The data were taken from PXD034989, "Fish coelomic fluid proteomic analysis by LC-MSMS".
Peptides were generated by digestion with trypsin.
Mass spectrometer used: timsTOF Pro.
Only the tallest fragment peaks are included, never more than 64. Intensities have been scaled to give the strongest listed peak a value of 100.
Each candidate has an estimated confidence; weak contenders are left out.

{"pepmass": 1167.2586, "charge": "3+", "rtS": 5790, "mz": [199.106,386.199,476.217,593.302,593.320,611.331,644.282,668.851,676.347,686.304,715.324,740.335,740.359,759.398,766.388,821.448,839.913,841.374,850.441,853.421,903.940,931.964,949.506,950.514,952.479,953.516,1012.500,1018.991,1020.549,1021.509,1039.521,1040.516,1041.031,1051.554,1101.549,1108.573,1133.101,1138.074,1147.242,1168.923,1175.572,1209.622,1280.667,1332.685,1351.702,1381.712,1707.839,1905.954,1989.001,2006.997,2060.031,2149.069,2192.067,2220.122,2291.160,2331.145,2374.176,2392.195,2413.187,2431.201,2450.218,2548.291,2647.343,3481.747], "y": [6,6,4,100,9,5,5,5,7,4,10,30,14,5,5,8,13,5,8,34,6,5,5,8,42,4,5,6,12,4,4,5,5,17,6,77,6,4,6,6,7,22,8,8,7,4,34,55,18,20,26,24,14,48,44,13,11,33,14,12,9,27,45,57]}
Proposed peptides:
  VAVSEVVHQASLDVDEAGVTAAAATGVVLM(ox)PFSSR (99%)
Error: -3.6 ppm; Matched intensity: 71%; Backbone bonds with an ion: 17 of 34; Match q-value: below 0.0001; Protein: Thyroxine-binding globulin (LOC106585699, A0A1S3PJY5); Location: 430-464; Observed mass: 3498.754 Da
Fragment assignments: 593.302 -> y5, 740.335 -> y6, 853.421 -> y7, 952.479 -> y8, 1051.554 -> y9, 1108.573 -> y10, 1209.622 -> y11, 1280.667 -> y12, 1351.702 -> y13, 676.347 -> y13++, 821.448 -> b8, 949.506 -> b9, 1020.549 -> b10, 839.913 -> b16++, 903.940 -> b18++, 1905.954 -> b19, 2006.997 -> b20, 1039.521 -> b21++, 2149.069 -> b22, 2220.122 -> b23, 2291.160 -> b24, 2392.195 -> b25, 2548.291 -> b27, 2647.343 -> b28, 766.388 -> b15-H2O++, 1989.001 -> b20-H2O, 2060.031 -> b21-H2O, 1101.549 -> b23-H2O++, 2374.176 -> b25-H2O, 2431.201 -> b26-H2O